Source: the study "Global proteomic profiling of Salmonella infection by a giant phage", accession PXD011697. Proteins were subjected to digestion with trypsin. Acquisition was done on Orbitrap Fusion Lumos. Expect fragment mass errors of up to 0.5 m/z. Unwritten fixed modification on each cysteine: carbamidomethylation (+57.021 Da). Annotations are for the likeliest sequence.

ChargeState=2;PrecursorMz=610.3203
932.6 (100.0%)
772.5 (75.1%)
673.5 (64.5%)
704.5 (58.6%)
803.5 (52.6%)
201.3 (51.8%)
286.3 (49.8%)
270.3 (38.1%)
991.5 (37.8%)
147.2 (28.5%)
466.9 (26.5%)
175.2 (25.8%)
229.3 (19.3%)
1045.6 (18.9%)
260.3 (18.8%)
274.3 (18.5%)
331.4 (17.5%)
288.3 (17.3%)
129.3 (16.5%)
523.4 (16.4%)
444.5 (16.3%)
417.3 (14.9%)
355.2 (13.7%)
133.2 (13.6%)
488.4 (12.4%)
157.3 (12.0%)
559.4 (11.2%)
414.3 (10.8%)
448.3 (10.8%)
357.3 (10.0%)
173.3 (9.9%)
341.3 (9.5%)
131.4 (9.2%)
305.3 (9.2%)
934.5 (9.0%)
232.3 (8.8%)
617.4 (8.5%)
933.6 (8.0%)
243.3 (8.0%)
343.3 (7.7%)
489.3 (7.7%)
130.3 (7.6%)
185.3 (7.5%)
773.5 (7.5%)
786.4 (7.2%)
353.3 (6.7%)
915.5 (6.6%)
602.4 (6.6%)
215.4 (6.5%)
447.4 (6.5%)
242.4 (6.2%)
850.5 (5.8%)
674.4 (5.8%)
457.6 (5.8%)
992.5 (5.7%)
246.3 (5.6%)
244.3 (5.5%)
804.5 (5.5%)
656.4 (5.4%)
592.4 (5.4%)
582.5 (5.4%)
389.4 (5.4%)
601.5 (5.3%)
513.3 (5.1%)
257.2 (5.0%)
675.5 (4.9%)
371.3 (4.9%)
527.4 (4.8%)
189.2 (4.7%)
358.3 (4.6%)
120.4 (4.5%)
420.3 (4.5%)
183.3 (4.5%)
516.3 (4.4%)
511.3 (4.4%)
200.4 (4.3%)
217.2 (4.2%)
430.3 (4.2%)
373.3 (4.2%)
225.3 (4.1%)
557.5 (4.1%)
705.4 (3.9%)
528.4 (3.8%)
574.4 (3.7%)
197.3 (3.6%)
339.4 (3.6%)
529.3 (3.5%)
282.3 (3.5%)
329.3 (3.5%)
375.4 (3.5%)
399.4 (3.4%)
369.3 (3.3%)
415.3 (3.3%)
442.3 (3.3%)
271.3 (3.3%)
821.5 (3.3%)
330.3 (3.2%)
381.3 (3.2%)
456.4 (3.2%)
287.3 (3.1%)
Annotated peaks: y(2) = 260.3 | y(3) = 331.4 | y(4) = 444.5 | y(5) = 559.4 | y(6) = 673.5 | y(7) = 772.5 | y(8) = 932.6 | y(8)^2 = 466.9 | y(9) = 1045.6 | y(9)^2 = 523.4 | b(2) = 175.2 | b(3) = 288.3 | b(4) = 448.3 | y(1)-H2O = 129.3 | y(2)-H2O = 242.4 | y(2)-NH3 = 243.3 | b(3)-H2O = 270.3 | b(4)-H2O = 430.3 | a(4) = 420.3 | y(1) or a(2) = 147.2 | y(6) 13C = 674.4 | y(7) 13C = 773.5 | y(8) 13C = 933.6
Peptide matches:
1. SSLCVNDLALK (prob. 99%)
Elemental formula: C51H90N14O18S
Matched intensity: 44%
Backbone bonds with an ion: 8 of 10
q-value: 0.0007
Precursor neutral mass: 1218.626 Da